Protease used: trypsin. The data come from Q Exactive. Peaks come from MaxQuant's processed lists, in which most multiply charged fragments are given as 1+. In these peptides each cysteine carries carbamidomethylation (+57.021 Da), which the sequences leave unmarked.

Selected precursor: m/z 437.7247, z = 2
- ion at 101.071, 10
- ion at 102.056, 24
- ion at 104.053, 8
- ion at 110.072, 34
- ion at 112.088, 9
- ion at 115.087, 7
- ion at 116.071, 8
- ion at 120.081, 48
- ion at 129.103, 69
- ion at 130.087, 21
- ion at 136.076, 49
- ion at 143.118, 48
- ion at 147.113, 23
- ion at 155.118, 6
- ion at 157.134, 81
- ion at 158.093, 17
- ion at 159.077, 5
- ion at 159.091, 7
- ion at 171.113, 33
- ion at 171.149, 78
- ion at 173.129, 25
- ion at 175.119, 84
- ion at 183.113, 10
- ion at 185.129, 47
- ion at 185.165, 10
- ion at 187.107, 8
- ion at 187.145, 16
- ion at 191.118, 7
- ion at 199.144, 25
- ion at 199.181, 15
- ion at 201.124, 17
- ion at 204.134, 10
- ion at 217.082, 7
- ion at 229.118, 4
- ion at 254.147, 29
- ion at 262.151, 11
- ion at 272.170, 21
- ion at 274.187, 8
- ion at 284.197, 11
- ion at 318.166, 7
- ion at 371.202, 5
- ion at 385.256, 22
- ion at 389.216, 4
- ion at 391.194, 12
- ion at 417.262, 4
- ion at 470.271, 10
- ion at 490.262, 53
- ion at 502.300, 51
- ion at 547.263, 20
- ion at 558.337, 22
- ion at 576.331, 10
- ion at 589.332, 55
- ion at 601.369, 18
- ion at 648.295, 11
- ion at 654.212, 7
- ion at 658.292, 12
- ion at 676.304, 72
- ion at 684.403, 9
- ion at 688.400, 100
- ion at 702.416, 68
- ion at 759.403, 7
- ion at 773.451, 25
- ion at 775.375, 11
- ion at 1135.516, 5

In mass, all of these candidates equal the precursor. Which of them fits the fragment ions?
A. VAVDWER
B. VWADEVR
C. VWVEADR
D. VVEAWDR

Best fit: D
Matched b and y ion counts: 3 for A, 3 for B, 2 for C and 5 for D.

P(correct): 0.98
Marked peaks:
mz,ion
102.056,imm. E
112.088,imm. R-17
158.093,y1-17
159.091,imm. W
171.149,a2
175.119,y1
199.144,b2
547.263,y4
658.292,y5-18
676.304,y5
775.375,y6